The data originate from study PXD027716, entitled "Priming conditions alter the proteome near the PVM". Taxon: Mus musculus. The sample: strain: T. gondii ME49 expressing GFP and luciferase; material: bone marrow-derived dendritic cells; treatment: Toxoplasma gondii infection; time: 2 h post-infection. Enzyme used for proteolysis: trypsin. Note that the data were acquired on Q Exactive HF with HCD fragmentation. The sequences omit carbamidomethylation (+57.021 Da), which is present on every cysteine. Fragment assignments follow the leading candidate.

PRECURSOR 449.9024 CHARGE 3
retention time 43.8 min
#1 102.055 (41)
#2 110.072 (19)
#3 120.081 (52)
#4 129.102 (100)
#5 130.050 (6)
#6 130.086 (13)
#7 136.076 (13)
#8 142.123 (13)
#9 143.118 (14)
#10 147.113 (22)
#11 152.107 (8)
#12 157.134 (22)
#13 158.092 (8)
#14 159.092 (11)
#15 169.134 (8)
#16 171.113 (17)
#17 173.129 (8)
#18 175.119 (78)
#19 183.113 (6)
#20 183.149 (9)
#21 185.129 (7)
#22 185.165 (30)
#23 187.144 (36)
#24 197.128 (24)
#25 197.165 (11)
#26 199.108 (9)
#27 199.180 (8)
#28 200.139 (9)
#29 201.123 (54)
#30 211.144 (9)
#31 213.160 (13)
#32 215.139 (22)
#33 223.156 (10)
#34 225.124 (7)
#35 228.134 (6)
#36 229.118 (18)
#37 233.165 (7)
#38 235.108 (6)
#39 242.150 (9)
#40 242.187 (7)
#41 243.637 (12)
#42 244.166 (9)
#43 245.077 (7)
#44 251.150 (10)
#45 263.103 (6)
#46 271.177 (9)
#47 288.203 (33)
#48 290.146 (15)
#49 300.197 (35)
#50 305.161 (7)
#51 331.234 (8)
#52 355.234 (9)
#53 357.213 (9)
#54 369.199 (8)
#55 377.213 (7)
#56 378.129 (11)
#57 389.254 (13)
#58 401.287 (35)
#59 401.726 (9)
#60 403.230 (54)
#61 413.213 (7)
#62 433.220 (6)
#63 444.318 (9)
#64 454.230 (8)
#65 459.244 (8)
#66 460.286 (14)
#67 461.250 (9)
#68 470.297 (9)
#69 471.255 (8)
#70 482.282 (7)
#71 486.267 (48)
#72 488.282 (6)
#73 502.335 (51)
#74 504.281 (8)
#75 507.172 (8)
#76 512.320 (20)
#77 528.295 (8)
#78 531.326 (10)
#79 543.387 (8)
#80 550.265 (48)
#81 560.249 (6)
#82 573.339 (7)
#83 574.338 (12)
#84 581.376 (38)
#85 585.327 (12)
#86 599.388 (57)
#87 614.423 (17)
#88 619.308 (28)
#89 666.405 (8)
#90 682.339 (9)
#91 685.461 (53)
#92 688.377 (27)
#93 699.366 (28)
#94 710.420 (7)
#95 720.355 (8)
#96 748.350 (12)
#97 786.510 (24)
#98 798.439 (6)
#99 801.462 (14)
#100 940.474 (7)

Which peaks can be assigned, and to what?
175.119 -> y1, 290.146 -> y2, 403.230 -> y3, 550.265 -> y4, 229.118 -> b2, 357.213 -> b3, 470.297 -> b4, 585.327 -> b5, 699.366 -> b6, 798.439 -> b7, 158.092 -> y1-NH3, 486.267 -> y4-CH4SO, 682.339 -> b6-NH3, 201.123 -> a2

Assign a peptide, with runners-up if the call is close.
DLKLDNVM(ox)LDR (99%)

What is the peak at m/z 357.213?
The ion observed at m/z 357.213 is b3. It represents the first 3 residues (DLK), charge 1+.

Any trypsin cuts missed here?
The count is 1, after K3.